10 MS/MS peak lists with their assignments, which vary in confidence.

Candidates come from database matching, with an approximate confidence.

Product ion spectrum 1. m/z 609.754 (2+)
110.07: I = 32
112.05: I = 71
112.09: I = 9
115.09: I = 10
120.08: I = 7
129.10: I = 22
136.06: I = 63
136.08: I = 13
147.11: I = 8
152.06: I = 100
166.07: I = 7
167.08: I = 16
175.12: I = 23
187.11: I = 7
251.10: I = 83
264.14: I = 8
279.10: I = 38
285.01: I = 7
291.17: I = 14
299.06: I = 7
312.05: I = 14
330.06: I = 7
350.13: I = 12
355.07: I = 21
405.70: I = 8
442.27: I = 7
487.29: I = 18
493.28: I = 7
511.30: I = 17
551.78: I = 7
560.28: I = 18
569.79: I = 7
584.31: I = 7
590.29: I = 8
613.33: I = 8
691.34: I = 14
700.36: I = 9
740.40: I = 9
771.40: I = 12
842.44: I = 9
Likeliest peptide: DYAASGS(+79.97)PVSGK
Confidence in the match: low, 60%
Also possible: DYAAS(+79.97)GSPVSGK, very low, 35%
Positional isomers that this scan does not fully resolve.
Assignments, taking the likeliest candidate: y1 147.11, y3 291.17, y5 487.29, b2 279.10, b3 350.13, y1-H2O 129.10, y2-NH3 187.11, y7-H3PO4 613.33, y8-H3PO4 700.36, y9-H3PO4 771.40, y10-H3PO4 842.44, a2 251.10, Y immonium 136.08

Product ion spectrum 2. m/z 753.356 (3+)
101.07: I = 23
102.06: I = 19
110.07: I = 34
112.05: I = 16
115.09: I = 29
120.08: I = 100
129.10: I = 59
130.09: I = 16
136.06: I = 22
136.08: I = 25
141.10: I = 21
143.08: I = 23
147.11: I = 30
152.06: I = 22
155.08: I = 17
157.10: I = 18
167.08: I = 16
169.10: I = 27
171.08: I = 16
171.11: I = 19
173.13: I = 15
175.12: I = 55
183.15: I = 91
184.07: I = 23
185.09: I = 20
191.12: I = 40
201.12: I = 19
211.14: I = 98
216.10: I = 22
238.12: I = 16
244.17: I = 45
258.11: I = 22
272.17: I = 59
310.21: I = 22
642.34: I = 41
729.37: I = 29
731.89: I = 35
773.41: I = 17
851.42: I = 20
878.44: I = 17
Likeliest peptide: LDLDGHNLPPS(+79.97)PAPSSPHNGR
Confidence in the match: low, 45%
Also possible: LDLDGHNLPPSPAPSS(+79.97)PHNGR, very low, 10%
Positional isomers that this scan does not fully resolve.
Assignments, taking the likeliest candidate: y1 175.12, y8 851.42, b8 878.44, a2 201.12, H immonium 110.07

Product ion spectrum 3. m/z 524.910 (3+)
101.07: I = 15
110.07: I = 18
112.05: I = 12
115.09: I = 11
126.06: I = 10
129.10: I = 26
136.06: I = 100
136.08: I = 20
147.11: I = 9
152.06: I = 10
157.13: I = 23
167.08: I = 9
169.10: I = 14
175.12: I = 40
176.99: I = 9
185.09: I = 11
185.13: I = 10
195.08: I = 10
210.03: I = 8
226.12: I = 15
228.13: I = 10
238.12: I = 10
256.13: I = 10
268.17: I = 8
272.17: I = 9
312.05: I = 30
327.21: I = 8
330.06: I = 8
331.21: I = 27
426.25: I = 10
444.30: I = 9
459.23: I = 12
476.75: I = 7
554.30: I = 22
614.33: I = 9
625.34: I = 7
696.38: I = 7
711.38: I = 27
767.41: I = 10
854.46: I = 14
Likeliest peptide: LAQSASHS(+79.97)PPADVGR
Confidence in the match: high, 85%
Assignments: y1 175.12, y3 331.21, y6 614.33, y7 711.38, b2 185.13, y9-H3PO4++ 459.23, a2 157.13, Q immonium 101.07, H immonium 110.07

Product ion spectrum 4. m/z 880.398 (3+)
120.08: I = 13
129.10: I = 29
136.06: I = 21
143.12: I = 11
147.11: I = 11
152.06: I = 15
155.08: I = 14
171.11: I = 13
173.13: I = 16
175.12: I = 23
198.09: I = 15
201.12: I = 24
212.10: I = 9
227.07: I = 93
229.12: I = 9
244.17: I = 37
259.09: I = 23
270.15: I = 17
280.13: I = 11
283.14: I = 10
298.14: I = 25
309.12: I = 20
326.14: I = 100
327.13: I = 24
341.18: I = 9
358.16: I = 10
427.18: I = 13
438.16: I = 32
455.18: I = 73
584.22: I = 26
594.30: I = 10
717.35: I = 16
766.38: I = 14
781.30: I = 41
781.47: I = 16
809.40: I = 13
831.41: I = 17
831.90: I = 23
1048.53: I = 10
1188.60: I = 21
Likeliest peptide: AQGS(+79.97)GSSLGGPGGLPGSSGPGQTASFGQR
Confidence in the match: very low, 20%
Also possible: AQGSGSS(+79.97)LGGPGGLPGSSGPGQTASFGQR, very low, 20%; AQGSGS(+79.97)SLGGPGGLPGSSGPGQTASFGQR, very low, 15%
Positional isomers that this scan does not fully resolve.
Assignments, taking the likeliest candidate: y1 175.12, y5 594.30, y7 766.38, y10 1048.53, y15++ 717.35, F immonium 120.08

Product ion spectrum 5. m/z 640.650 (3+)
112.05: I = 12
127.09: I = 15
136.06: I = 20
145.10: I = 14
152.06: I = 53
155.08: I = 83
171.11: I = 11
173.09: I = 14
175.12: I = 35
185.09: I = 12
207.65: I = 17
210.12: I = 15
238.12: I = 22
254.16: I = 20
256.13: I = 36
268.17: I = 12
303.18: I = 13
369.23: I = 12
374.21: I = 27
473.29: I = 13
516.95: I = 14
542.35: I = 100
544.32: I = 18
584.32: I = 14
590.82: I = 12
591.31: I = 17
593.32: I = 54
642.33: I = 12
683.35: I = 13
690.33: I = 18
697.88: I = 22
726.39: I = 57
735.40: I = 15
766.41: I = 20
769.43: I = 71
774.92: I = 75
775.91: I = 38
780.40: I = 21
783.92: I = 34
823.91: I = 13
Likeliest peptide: ATTPGLTGRES(+79.97)PQAVAGAR
Confidence in the match: very high, 98%
Assignments: y1 175.12, y3 303.18, y4 374.21, y5 473.29, y6 544.32, y8 769.43, y13++ 690.33, y16++ 823.91, b2 173.09, y12-H3PO4++ 590.82, y14-H3PO4++ 697.88, y15-H3PO4++ 726.39, y16-H3PO4++ 774.92, b2-H2O 155.08, b3-H2O 256.13, a2 145.10, GL internal 171.11, PGL internal 268.17

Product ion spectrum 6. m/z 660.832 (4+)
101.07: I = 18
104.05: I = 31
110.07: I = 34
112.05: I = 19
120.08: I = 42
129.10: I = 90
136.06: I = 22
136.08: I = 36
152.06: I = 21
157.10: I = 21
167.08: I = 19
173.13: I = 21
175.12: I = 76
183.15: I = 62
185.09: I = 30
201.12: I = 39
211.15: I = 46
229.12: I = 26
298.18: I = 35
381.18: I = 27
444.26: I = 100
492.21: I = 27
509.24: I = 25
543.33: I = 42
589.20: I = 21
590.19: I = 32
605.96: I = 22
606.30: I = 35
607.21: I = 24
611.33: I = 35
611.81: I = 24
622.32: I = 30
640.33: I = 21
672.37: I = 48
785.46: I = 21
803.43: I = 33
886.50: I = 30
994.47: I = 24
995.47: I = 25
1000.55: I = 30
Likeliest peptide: QDS(+79.97)LTIPLSPSVANHNTIEVPATR
Confidence in the match: low, 45%
Also possible: QDSLT(+79.97)IPLSPSVANHNTIEVPATR, very low, 30%; QDSLTIPLS(+79.97)PSVANHNTIEVPATR, very low, 15%
Positional isomers that this scan does not fully resolve.
Assignments, taking the likeliest candidate: y1 175.12, y4 444.26, y5 543.33, y6 672.37, y7 785.46, y8 886.50, y9 1000.55, y15++ 803.43, b5-H2O 607.21, b6-H3PO4 640.33, a1 101.07, PLS internal 298.18, H immonium 110.07

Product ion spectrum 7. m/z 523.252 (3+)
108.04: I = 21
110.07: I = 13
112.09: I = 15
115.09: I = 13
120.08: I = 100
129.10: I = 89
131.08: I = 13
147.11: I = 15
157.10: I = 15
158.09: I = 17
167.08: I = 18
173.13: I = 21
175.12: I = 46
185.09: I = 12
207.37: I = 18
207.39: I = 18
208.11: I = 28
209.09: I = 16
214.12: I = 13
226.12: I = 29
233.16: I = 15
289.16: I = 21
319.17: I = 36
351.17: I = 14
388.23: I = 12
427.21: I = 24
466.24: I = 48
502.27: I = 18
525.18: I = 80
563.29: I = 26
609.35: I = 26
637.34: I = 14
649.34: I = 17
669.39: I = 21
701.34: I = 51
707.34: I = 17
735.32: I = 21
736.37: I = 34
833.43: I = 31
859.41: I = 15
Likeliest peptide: RS(+79.97)SGGPLPSFNVGGR
Confidence in the match: low, 50%
Also possible: RSS(+79.97)GGPLPSFNVGGR, low, 50%
Positional isomers that this scan does not fully resolve.
Assignments, taking the likeliest candidate: y1 175.12, y3 289.16, y4 388.23, y5 502.27, y6 649.34, y7 736.37, y8 833.43, b5 525.18, b7 735.32, y1-NH3 158.09, b5-H3PO4 427.21, b7-H3PO4 637.34, b7-H3PO4++ 319.17, VG-CO internal 129.10, VG internal 157.10, PS-H2O internal 167.08, PS internal 185.09, NV internal 214.12, R-NH3 immonium 112.09, F immonium 120.08

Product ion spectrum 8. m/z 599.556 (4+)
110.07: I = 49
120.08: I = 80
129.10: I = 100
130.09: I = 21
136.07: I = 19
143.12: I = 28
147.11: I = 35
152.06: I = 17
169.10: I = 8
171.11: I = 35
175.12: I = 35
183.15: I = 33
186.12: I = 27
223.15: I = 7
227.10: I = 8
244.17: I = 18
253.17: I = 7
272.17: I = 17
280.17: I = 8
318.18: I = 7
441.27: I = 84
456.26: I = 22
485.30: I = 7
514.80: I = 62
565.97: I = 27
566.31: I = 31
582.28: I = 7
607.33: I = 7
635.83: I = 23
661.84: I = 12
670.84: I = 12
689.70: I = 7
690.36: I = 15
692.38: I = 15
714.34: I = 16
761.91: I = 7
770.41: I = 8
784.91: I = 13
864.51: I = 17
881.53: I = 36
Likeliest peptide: NVARPPGPPPTT(+79.97)PTKNPHPSPR
Confidence in the match: moderate, 65%
Also possible: NVARPPGPPPTTPT(+79.97)KNPHPSPR, very low, 20%
Positional isomers that this scan does not fully resolve.
Assignments, taking the likeliest candidate: y1 175.12, y2 272.17, y4 456.26, y6 690.36, b6++ 318.18, b7 692.38, y11-H3PO4++ 607.33, a2 186.12, H immonium 110.07

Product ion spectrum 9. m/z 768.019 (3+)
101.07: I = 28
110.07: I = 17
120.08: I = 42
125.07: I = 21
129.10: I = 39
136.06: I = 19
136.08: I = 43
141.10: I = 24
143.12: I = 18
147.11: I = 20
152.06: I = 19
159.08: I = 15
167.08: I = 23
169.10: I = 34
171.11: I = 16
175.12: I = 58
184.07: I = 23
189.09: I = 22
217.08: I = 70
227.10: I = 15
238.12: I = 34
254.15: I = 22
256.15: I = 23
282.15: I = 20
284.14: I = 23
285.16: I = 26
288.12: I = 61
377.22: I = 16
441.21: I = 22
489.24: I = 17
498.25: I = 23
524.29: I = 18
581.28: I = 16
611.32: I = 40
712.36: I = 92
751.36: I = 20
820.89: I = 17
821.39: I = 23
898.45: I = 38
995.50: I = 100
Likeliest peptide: SEAVT(+79.97)PTTPASANPWTSFTTR
Confidence in the match: low, 40%
Also possible: SEAVTPTT(+79.97)PASANPWTSFTTR, very low, 25%; SEAVTPTTPAS(+79.97)ANPWTSFTTR, very low, 15%; SEAVTPT(+79.97)TPASANPWTSFTTR, very low, 5%
Positional isomers that this scan does not fully resolve.
Assignments, taking the likeliest candidate: y1 175.12, y3 377.22, y4 524.29, y5 611.32, y6 712.36, y7 898.45, y8 995.50, y8++ 498.25, b2 217.08, b3 288.12, y7-NH3++ 441.21, y8-H2O++ 489.24, a2 189.09, PA-CO internal 141.10, AV-CO internal 143.12, AS internal 159.08, PA internal 169.10, AV internal 171.11, PW internal 284.14, F immonium 120.08

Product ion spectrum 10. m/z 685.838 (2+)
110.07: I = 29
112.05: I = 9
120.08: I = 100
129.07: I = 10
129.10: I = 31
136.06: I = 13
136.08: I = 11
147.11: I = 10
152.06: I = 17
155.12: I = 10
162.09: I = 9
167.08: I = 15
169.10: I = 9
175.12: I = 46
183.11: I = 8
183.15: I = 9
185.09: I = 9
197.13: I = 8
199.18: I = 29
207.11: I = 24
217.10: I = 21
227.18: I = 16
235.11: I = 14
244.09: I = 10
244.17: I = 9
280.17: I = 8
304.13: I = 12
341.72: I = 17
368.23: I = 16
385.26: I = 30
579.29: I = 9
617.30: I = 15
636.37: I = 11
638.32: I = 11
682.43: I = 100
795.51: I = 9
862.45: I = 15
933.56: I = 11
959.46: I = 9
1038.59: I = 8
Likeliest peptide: FSS(+79.97)SSLPSLPLR
Confidence in the match: very low, 35%
Also possible: FSSSS(+79.97)LPSLPLR, very low, 35%; FSSS(+79.97)SLPSLPLR, very low, 25%
Positional isomers that this scan does not fully resolve.
Assignments, taking the likeliest candidate: y1 175.12, y3 385.26, y6 682.43, y6++ 341.72, y7 795.51, b2 235.11, y3-NH3 368.23, y10-H3PO4 1038.59, b2-H2O 217.10, b3-H3PO4 304.13, a2 207.11, PS-H2O internal 167.08, PS internal 185.09, F immonium 120.08

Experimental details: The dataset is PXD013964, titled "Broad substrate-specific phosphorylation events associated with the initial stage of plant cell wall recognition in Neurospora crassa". The biological source of the sample is Neurospora crassa. The proteins had been digested by trypsin. The data come from Q Exactive.